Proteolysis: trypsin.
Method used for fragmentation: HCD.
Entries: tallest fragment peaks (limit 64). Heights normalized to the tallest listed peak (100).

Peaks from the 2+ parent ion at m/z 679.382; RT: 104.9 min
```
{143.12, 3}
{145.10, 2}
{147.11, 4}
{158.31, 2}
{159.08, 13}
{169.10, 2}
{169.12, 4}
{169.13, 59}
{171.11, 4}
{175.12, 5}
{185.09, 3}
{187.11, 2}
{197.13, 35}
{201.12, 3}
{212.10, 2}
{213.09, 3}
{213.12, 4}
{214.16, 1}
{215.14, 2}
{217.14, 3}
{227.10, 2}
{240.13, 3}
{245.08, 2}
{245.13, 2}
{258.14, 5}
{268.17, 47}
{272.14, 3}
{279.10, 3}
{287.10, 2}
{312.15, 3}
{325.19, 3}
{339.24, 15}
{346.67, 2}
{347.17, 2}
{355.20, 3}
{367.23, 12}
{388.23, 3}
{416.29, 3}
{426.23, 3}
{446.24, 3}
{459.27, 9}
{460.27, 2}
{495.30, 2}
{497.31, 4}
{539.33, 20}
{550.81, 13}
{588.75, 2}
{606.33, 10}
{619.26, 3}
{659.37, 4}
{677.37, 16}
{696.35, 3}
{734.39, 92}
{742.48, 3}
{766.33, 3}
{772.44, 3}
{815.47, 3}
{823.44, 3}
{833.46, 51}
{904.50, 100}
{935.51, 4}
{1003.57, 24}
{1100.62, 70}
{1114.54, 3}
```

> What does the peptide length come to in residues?
14 residues in total.

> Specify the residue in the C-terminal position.
R, that is, arginine.

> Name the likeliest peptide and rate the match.
1) TGVPVAVGAFAVNR (confidence 99%)

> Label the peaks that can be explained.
[(175.12, "y1 +R"), (388.23, "y3 +VN"), (459.27, "y4 +A"), (606.33, "y5 +F"), (677.37, "y6 +A"), (734.39, "y7 +G"), (833.46, "y8 +V"), (904.50, "y9 +A"), (1003.57, "y10 +V"), (1100.62, "y11 +P"), (550.81, "y11^2"), (159.08, "b2 +TG"), (258.14, "b3 +V"), (355.20, "b4 +P"), (272.14, "y2-NH3"), (240.13, "b3-H2O"), (143.12, "int. VA-CO"), (169.13, "int. VP-CO"), (171.11, "int. VA"), (197.13, "int. VP"), (268.17, "int. PVA"), (347.17, "int. GAFA"), (367.23, "int. VPVA"), (495.30, "int. PVAVGA")]

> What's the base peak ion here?
Identity of m/z 904.50: y9 - the last 9 residues (AVGAFAVNR), charge 1+.

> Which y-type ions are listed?
y1, y3, y4, y5, y6, y7, y8, y9, y10 and y11.